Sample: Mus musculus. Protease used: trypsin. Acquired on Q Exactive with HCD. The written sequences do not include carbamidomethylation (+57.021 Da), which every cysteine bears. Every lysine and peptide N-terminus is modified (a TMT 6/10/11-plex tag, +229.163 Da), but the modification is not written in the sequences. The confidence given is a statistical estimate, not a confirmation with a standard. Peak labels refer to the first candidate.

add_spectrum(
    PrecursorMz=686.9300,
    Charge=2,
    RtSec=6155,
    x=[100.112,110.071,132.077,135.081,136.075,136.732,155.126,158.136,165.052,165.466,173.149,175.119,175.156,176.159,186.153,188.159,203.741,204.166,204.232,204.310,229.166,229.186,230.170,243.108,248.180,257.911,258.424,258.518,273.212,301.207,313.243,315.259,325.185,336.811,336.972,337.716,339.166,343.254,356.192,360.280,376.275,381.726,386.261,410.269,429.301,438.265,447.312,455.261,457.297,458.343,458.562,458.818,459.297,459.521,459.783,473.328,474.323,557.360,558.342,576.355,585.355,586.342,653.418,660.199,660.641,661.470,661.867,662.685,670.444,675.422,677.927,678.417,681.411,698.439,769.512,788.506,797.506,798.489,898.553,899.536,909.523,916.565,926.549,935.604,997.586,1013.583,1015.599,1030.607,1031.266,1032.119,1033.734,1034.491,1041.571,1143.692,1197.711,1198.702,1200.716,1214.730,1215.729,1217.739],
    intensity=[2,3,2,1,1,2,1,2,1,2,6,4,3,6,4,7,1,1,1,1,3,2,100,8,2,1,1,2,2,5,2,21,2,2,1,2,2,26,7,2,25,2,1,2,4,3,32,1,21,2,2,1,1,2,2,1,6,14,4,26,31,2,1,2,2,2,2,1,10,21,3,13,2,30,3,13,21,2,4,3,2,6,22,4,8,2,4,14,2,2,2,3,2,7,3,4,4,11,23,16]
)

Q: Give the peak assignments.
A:
* 230.170 = whole tag
* 447.312 = y2+
* 585.355 = b3+
* 698.439 = b4+
* 343.254 = b1+
* 576.355 = y3+
* 376.275 = y1+
* 926.549 = b6+
* 675.422 = y4+
* 315.259 = a1+
* 797.506 = b5+
* 457.297 = b2+
* 1030.607 = y7+
* 557.360 = a3+
* 788.506 = y5+
* 678.417 = precursor-NH3++
* 670.444 = a4+
* 997.586 = b7+
* 243.108 = internal-NQ
* 356.192 = internal-NQL
* 916.565 = y6+
* 429.301 = a2+
* 558.342 = y3-H2O+
* 898.553 = y6-H2O+
* 899.536 = y6-NH3+
* 769.512 = a5+
* 677.927 = precursor-H2O++
* 1013.583 = y7-NH3+
* 909.523 = b6-NH3+
* 681.411 = b4-NH3+
* 455.261 = internal-NQLV

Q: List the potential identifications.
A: LNQLVEAK (confident)

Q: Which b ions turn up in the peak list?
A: b1, b2, b3, b4, b5, b6 and b7.

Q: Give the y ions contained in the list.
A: y1, y2, y3, y4, y5, y6 and y7.